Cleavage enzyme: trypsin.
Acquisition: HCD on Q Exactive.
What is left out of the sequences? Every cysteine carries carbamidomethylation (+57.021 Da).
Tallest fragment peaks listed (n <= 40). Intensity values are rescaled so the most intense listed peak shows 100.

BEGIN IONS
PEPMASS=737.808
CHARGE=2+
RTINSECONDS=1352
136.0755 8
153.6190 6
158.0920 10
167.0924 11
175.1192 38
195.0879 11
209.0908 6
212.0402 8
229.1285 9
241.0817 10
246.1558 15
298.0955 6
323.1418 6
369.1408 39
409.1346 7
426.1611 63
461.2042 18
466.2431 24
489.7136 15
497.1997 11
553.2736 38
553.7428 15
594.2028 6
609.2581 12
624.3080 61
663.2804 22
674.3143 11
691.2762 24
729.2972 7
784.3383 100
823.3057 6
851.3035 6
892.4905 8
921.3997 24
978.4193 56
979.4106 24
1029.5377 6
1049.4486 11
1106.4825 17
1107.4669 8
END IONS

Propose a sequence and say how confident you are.
1) [-17.0265]-QEQGAGHCASGYAR | 99%

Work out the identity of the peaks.
784.3383 = y7 | 426.1611 = b4 | 624.3080 = y6 | 978.4193 = y9 | 369.1408 = b3 | 553.2736 = y5 | 175.1192 = y1 | 466.2431 = y4 | 921.3997 = y8 | 691.2762 = b7 | 663.2804 = a7 | 461.2042 = y8++ | 1106.4825 = y11 | 553.7428 = y11++ | 489.7136 = y9++ | 246.1558 = y2 | 609.2581 = y12-NH3++ | 167.0924 = internal GH-CO | 195.0879 = internal GH | 1049.4486 = y10 | 497.1997 = b5 | 241.0817 = b2 | 158.0920 = y1-NH3 | 229.1285 = y2-NH3 | 136.0755 = imm. Y | 409.1346 = b4-NH3 | 729.2972 = precursor-NH3++ | 851.3035 = b8 | 298.0955 = internal HC

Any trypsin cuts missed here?
There are none.

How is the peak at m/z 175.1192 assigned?
The ion observed at m/z 175.1192 is y1. It represents the last residue (R), charge 1+.